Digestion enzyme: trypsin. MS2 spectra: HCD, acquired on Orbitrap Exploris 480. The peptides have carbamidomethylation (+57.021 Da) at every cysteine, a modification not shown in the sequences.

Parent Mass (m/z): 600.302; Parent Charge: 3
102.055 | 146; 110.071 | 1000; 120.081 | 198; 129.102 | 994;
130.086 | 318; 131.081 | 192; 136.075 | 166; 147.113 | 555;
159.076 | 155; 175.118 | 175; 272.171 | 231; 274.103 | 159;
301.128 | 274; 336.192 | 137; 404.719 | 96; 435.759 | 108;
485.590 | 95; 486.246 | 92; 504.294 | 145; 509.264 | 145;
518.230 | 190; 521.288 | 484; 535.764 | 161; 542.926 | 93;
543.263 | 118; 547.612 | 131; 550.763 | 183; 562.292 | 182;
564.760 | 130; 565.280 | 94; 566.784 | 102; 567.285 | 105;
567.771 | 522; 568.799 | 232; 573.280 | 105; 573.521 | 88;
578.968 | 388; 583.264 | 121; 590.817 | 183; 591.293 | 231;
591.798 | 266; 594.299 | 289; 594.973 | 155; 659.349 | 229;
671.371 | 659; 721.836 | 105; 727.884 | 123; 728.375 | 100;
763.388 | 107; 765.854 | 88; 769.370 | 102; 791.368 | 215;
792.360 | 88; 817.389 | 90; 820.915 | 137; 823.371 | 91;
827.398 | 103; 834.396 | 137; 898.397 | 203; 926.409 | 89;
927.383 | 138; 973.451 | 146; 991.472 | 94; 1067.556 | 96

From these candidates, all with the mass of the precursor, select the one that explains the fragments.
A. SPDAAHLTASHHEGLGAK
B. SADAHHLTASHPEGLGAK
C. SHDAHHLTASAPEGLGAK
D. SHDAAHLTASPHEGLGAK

B, sequence SADAHHLTASHPEGLGAK. Matched b and y ions stand at 2 for A, 15 for B, 5 for C and 7 for D.

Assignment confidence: 0.99
Peak annotations: immonium H 110.071, y1-18 129.102, y7 671.371, y1 147.113, y1-17 130.086, prec-18^3 594.299, b6-18^2 301.128, y13^2 659.349, b16^2 791.368, a2 131.081, y12^2 590.817, b3 274.103, b2 159.076, immonium E 102.055, b10-18 973.451, y15^3 509.264, y7^2 336.192, y16^2 820.915, y16^3 547.612, b11^2 564.760, y14^2 727.884, y15^2 763.388, y11 1067.556, y8^2 404.719, b10 991.472